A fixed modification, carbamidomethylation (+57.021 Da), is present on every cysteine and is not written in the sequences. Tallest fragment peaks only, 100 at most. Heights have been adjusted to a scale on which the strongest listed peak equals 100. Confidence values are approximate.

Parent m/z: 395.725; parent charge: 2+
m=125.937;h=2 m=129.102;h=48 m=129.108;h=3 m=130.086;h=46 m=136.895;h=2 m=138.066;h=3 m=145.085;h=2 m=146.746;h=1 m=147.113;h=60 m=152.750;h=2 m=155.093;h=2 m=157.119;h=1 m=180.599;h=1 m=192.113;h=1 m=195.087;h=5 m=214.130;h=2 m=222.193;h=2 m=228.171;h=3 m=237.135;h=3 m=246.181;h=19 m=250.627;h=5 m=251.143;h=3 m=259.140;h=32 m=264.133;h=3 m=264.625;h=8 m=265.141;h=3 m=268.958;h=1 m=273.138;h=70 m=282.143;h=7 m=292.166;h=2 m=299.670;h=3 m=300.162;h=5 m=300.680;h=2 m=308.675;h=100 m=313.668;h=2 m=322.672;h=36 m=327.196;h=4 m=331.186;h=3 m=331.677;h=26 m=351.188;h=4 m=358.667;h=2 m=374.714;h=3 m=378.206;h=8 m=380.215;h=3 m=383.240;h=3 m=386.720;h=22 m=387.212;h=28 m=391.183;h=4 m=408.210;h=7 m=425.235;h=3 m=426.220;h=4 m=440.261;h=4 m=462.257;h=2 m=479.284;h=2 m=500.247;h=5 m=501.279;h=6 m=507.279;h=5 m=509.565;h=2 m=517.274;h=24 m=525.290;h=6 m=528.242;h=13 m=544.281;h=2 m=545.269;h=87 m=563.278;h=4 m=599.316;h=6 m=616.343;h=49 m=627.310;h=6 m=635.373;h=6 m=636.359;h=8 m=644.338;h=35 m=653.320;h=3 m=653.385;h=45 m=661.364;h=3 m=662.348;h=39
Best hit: HGRGHVK (very strong, 99%)
Theoretical neutral mass: 789.4358 Da
Bonds covered: 6 of 6
Protein match: 40S ribosomal protein S26 (LOC113503792, A0A7E5WLS0)
Taxon: Trichoplusia ni
Measured neutral mass: 789.435 Da
Ions assigned: {"129.102": "y1-H2O", "130.086": "y1-NH3", "147.113": "y1", "195.087": "b2", "214.130": "int GR", "228.171": "y2-H2O", "237.135": "int HV", "246.181": "y2", "264.133": "b5-H2O++", "264.625": "b5-NH3++", "273.138": "b5++", "313.668": "b6-H2O++", "322.672": "b6++", "327.196": "y6++", "351.188": "b3", "380.215": "a4", "383.240": "y3", "386.720": "parent-H2O++", "387.212": "parent-NH3++", "391.183": "b4-NH3", "408.210": "b4", "440.261": "y4", "517.274": "a5", "528.242": "b5-NH3", "545.269": "b5", "616.343": "a6", "627.310": "b6-NH3", "636.359": "y6-NH3", "644.338": "b6", "653.385": "y6"}

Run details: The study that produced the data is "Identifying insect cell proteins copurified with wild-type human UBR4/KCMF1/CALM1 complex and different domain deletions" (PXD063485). Sample species: Trichoplusia ni. Conditions of this sample: strain: High Five cells; material: purified recombinant human UBR4/KCMF1/CALM1 complex with copurified insect proteins; extract: HisTrap affinity and size-exclusion purification. Protease used: trypsin. How were the spectra acquired? On Orbitrap Exploris 480, using HCD.